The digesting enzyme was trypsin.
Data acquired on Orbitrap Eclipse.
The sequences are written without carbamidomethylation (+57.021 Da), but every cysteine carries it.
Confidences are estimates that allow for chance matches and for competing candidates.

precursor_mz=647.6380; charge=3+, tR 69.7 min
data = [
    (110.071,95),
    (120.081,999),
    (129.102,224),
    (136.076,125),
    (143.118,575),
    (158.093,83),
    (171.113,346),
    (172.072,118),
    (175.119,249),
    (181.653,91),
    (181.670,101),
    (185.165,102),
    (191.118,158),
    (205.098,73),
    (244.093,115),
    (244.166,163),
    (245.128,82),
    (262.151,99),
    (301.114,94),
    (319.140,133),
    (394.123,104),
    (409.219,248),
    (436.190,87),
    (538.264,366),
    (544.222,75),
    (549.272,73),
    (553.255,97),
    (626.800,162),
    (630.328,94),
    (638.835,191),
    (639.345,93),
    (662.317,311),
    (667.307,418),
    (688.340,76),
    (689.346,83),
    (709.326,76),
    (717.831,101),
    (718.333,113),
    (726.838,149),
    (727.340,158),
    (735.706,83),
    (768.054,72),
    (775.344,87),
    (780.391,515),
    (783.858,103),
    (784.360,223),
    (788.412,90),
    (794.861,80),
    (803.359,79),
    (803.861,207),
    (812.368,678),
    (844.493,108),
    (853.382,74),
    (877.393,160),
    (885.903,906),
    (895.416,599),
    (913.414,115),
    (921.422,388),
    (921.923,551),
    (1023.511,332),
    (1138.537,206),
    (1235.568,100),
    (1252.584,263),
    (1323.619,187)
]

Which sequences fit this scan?
1) VAFGNEANDKDIEEFSR (99%)

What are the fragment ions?
120.081 (imm(F)); 143.118 (a2); 158.093 (y1-NH3); 171.113 (b2); 172.072 (internal GN); 175.119 (y1); 205.098 (internal FG); 244.093 (internal NE); 245.128 (y2-NH3); 262.151 (y2); 301.114 (internal GNE); 319.140 (internal FGN); 409.219 (y3); 538.264 (y4); 626.800 (y10^2); 662.317 (y11^2); 667.307 (y5); 717.831 (y12-H2O^2); 718.333 (y12-H2O^2 isotope); 726.838 (y12^2); 727.340 (y12^2 isotope); 775.344 (y13-NH3^2); 780.391 (y6); 783.858 (y13^2); 803.861 (y14-NH3^2); 812.368 (y14^2); 885.903 (y15^2); 895.416 (y7); 921.422 (y16^2); 921.923 (y16^2 isotope); 1023.511 (y8); 1138.537 (y9); 1235.568 (y10-NH3); 1252.584 (y10); 1323.619 (y11)

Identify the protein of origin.
Medium/long-chain-fatty-acid--CoA ligase FadD17 (fadD1, P72007), residues 268 to 284.

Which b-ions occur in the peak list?
b2.